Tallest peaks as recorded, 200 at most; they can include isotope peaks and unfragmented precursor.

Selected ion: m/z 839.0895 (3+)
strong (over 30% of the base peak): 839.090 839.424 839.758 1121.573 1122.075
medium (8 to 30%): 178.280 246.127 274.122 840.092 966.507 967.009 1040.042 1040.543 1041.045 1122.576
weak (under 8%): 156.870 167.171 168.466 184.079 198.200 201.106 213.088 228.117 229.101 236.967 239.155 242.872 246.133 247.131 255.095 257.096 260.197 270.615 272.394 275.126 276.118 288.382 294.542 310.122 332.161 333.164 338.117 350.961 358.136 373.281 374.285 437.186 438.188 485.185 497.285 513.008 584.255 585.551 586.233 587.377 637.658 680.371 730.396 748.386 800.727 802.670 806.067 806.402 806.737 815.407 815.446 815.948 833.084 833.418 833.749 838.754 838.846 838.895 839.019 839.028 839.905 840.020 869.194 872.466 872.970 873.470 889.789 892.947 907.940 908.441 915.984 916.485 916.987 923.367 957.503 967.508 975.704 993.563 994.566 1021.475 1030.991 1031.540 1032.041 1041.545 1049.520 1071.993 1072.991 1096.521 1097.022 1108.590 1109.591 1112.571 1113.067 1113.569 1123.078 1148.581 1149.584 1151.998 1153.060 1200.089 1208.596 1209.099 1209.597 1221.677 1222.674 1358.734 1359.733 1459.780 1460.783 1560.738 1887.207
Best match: VC[+71.0371]YFTSNGITHIDYKDVDLLK (probable)
Species: Bacillus subtilis
Neutral mass: 2514.247 Da
Peak annotations: 839.424 precursor(3+) M+1, 839.758 precursor(3+) M+2, 839.090 precursor(3+), 1122.075 y19(2+) M+1, 1121.573 y19(2+), 840.092 precursor(3+) M+3, 1122.576 y19(2+) M+2, 1040.543 y18(2+) M+1, 274.122 b2, 966.507 y17(2+), 1040.042 y18(2+), 1041.045 y18(2+) M+2, 246.127 a2, 967.009 y17(2+) M+1, 916.485 y16(2+) M+1, 915.984 y16(2+), 1123.078 y19(2+) M+3, 806.737 y20(3+) M+2, 806.402 y20(3+) M+1, 967.508 y17(2+) M+2, 437.186 b3, 310.122 internal C[+71.0371]Y-CO, 833.418 precursor-H2O(3+) M+1, 1209.099 y20(2+) M+1, 916.987 y16(2+) M+2, 1041.545 y18(2+) M+3, 806.067 y20(3+), 872.970 y15(2+) M+1, 872.466 y15(2+), 1108.590 y9, 338.117 internal C[+71.0371]Y, 373.281 y3, 1113.067 y19-H2O(2+) M+1, 833.749 precursor-H2O(3+) M+2, 833.084 precursor-H2O(3+), 1460.783 y12 M+1, 1459.780 y12, 815.446 y14(2+), 1208.596 y20(2+), 260.197 y2, 1113.569 y19-H2O(2+) M+2, 993.563 y8, 1209.597 y20(2+) M+2, 587.377 y5, 1358.734 y11, 1112.571 y19-H2O(2+), 584.255 b4, 485.185 internal C[+71.0371]YF, 275.126 b2 M+1, 497.285 y8(2+), 438.188 b3 M+1, 1221.677 y10, 1200.089 y20-NH3(2+), 1109.591 y9 M+1, 873.470 y15(2+) M+2, 994.566 y8 M+1, 730.396 y12(2+), 1359.733 y11 M+1, 815.948 y14(2+) M+1, 374.285 y3 M+1, 586.233 internal C[+71.0371]YFT, 1071.993 b18(2+), 957.503 y17-H2O(2+), 247.131 a2 M+1

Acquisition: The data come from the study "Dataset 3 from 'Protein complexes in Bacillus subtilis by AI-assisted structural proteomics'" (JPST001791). Source organism: Bacillus subtilis subsp. subtilis str. 168. Sample conditions: strain: 168; material: cells, soluble proteome; treatment: in-cell crosslinking with DSSO; extract: crosslinked peptides enriched by cation exchange and size exclusion chromatography. The peptides come from proteins digested with trypsin. MS instrument: Orbitrap Fusion Lumos.